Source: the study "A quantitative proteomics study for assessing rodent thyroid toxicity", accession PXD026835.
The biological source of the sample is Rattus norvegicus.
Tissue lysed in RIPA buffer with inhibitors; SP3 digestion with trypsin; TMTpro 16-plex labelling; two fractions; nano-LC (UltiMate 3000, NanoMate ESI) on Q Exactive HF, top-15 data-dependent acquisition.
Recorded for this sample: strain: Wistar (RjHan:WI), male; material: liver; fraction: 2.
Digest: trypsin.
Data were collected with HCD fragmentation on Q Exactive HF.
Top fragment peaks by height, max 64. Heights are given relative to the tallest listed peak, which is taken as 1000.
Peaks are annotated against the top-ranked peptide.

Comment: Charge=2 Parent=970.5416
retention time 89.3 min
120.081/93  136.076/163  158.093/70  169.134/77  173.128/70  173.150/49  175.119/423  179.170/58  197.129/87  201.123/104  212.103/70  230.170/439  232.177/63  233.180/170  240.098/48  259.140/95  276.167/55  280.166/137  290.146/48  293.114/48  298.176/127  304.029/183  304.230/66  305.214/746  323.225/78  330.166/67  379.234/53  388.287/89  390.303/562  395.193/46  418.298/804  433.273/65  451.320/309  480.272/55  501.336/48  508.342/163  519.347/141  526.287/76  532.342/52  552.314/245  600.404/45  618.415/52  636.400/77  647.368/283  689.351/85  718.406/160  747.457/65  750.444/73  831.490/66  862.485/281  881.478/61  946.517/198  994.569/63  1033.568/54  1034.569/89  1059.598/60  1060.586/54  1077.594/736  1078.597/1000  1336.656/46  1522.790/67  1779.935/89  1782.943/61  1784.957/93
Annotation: 305.21 whole tag; 390.30 a1; 418.30 b1; 451.32 y1; 508.34 y2; 532.34 b2; 636.40 y3; 647.37 b3; 718.41 b4; 750.44 y4; 831.49 b5; 881.48 y5; 946.52 b6; 994.57 y6; 1059.60 b7; 1522.79 y11
Candidate: [TMTpro]-INDAIDLMNQGK[TMTpro] 99%
Modified residues: a TMTpro tag on the N-terminus and a TMTpro tag on K12
Elemental formula: C71[13C]14H144N18[15N]4O26S
Calculated monoisotopic mass: 1939.0694 Da
Precursor mass error: -0.4 ppm
Matched intensity: 37%
Bond coverage: 11 of 11
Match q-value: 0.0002
Taxon: Rattus norvegicus
Neutral mass: 1939.069 Da